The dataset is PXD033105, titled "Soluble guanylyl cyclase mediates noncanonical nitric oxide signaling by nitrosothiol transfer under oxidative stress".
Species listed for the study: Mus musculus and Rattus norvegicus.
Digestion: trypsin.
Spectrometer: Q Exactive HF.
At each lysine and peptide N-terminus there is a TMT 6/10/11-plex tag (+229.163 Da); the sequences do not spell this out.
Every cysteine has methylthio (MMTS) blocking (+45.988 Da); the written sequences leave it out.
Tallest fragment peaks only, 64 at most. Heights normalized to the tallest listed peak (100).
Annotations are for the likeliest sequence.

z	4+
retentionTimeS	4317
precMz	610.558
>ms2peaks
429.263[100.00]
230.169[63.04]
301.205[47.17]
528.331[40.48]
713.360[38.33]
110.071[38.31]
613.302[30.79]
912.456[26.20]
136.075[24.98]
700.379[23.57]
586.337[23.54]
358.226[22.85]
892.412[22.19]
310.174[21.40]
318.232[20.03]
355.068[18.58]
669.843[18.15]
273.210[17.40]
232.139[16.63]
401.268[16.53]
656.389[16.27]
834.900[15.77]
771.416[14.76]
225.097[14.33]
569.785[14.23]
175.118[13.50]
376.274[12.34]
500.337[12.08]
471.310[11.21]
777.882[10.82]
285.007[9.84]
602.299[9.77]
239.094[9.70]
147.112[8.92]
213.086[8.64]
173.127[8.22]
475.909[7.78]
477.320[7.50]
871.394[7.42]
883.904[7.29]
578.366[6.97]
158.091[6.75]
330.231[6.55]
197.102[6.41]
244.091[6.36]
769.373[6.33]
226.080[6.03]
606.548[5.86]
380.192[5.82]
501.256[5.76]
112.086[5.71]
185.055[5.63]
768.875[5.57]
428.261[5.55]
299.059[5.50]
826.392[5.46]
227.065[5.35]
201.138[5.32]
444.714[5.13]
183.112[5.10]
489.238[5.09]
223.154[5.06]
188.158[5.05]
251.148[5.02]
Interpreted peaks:
175.118 y1 +R
232.139 y2 +G
489.238 y4 +QE
444.714 y7^2 +NRE
501.256 y8^2 +L
569.785 y9^2 +H
380.192 y9^3
613.302 y10^2 +S
669.843 y11^2 +L
713.360 y12^2 +S
475.909 y12^3
777.882 y13^2 +E
834.900 y14^2 +N
892.412 y15^2 +D
301.205 b1 +A
429.263 b2 +Q
528.331 b3 +V
656.389 b4 +Q
771.416 b5 +D
158.091 y1-NH3
871.394 y7-NH3
768.875 y13-H2O^2
769.373 y13-NH3^2
826.392 y14-NH3^2
883.904 y15-NH3^2
273.210 a1
401.268 a2
500.337 a3
197.102 internal SH-CO
223.154 internal HL-CO
225.097 internal SH
244.091 internal QD
251.148 internal HL
110.071 imm. H
112.086 imm. R-NH3
230.169 intact tag
Proposed peptides:
  AQVQDNESLSHLNREQEGR (0.99)
Mods: only the fixed ones | Monoisotopic mass: 2438.2101 Da | Explained intensity: 67% | Bonds covered: 15 of 18 | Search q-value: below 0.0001 | Precursor neutral mass: 2438.203 Da | Residues the ladder does not order: N13-E15, Q16-E17